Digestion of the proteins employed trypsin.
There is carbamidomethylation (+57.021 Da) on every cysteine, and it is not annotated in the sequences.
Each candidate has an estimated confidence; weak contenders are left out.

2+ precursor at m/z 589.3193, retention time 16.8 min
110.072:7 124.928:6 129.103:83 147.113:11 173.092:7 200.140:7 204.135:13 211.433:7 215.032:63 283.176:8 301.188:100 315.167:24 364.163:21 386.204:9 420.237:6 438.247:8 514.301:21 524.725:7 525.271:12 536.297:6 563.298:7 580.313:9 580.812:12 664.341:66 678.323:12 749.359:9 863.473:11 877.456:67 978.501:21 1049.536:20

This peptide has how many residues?
11 amino acid residues.

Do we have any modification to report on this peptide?
No.

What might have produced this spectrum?
* KADAKPEHPGK	almost certain, 99%

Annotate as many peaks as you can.
mz,ion
147.11,y1
204.14,y2
301.19,y3
438.25,y4
664.34,y6
863.47,y8
978.50,y9
1049.54,y10
525.27,y10 2+
200.14,b2
315.17,b3
386.20,b4
514.30,b5
877.46,b8
129.10,y1-H2O
283.18,y3-H2O
420.24,y4-H2O
580.31,precursor-H2O 2+
580.81,precursor-NH3 2+
364.16,int. PEH
110.07,immonium H

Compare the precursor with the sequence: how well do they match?
We calculate m/z 589.3198, so the error is -0.9 ppm.